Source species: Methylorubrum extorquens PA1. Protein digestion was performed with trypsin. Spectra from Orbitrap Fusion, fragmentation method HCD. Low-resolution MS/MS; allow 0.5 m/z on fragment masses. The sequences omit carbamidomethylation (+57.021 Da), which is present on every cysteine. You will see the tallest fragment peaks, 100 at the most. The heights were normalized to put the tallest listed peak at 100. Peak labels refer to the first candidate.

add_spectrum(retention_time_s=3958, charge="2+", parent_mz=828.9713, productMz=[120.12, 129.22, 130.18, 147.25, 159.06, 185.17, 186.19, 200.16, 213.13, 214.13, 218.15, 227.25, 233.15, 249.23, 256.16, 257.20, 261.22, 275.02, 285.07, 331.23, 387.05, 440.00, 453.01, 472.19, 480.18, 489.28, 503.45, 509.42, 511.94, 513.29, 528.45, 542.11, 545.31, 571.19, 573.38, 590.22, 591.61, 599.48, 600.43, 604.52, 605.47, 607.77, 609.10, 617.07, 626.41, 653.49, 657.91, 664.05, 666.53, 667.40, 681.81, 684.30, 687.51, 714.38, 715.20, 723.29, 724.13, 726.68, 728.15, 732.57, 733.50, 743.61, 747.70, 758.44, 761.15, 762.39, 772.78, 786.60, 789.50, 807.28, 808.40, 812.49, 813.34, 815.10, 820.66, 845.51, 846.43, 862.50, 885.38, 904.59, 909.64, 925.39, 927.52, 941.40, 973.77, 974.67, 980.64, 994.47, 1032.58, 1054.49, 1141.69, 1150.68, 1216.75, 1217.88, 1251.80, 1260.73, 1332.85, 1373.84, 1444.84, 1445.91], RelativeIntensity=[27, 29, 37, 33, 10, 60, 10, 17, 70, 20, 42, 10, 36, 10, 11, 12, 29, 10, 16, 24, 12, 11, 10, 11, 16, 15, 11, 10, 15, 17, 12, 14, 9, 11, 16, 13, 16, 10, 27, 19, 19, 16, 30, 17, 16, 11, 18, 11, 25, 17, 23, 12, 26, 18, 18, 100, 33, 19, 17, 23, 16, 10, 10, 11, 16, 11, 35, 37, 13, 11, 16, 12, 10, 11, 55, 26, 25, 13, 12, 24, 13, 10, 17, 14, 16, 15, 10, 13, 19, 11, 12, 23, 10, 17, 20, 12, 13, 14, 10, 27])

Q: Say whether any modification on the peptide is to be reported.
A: No modifications to list.

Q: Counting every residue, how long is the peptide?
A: It contains 14 residues.

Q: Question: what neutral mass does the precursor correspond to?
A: The value is 1655.928 Da, the product of (m/z − 1.00728) and 2.

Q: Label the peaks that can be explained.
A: 147.25 -> y1 +K, 218.15 -> y2 +A, 331.23 -> y3 +L, 845.51 -> y7, 1216.75 -> y10 +NEK, 609.10 -> y10²⁺, 1444.84 -> y12 +LD, 723.29 -> y12²⁺, 772.78 -> y13²⁺ +V, 213.13 -> b2 +IV, 684.30 -> b6, 812.49 -> b7 +K, 200.16 -> y2-H2O, 185.17 -> a2, 159.06 -> Imm-W

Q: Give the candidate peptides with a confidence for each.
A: IVLDNEKIQSWLAK (confidence 0.99)

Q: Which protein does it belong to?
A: Small ribosomal subunit protein bS16 (rpsP, A9W0G1), residues 52 to 65.

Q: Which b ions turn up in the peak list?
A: b2, b6 and b7.

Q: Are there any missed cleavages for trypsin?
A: Yes; the enzyme missed 1, after K7.

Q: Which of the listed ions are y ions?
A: y1, y2, y3, y7, y10, y12 and y13.